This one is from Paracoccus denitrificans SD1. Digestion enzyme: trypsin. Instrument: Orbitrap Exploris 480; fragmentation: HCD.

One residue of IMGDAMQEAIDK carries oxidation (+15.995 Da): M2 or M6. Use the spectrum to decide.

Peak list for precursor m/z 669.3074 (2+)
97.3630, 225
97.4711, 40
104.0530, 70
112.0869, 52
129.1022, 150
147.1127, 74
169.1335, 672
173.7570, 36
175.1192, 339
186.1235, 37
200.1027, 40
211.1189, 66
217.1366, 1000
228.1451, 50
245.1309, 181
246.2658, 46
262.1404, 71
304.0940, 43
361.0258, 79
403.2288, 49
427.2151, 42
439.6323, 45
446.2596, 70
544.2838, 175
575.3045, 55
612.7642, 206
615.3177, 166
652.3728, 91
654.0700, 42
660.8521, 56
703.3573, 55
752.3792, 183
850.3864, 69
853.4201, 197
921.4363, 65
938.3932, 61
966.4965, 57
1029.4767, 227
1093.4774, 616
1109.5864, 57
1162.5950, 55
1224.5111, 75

On the basis of b2 at 245.1309, y7 at 850.3864 and y10 at 1093.4774, the site that fits is M6, not M2. The site is M6, and the peptide is written IMGDAM[Oxidation]QEAIDK.

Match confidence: high, 99%
Fragment matches:
104.05  immonium M
129.10  y1-H2O
147.11  y1
217.14  a2
245.13  b2
262.14  y2
304.09  int(MGD)
446.26  y4
575.30  y5
612.76  y11^2
703.36  y6
850.39  y7
921.44  y8
1029.48  y10-CH4SO
1093.48  y10
1224.51  y11